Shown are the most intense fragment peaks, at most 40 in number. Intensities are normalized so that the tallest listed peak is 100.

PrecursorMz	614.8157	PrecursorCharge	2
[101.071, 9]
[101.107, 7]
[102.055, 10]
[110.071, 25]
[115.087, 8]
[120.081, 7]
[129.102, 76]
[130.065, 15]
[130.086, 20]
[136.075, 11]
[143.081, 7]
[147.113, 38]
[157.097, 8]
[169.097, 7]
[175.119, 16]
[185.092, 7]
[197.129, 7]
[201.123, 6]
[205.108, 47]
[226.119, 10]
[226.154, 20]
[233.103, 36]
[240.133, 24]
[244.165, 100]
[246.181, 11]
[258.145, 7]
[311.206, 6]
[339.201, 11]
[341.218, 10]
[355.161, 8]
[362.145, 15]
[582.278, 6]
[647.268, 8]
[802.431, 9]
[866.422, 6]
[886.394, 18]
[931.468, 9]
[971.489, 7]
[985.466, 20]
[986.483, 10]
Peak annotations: 147.113 = y1 | 244.165 = y2 | 971.489 = y9 | 258.145 = b2 | 647.268 = b5 | 886.394 = b8 | 985.466 = b9 | 129.102 = y1-H2O | 130.086 = y1-NH3 | 226.154 = y2-H2O | 240.133 = b2-H2O | 101.107 = a1 | 339.201 = int(PAAV) | 102.055 = imm E
Proposed sequence: KEEEMPAAVPK - 99%
Elemental formula: C53H89N13O18S | Calculated monoisotopic mass: 1227.6169 Da | Error: -0.1 ppm | Precursor neutral mass: 1227.617 Da | Order not fixed by the main ion series: K1-E2, E3-M5, P6-A8

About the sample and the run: Sample source (organism): Drosophila melanogaster. Peptides were produced with trypsin as the protease. The instrument was Q Exactive, and the fragmentation method was HCD.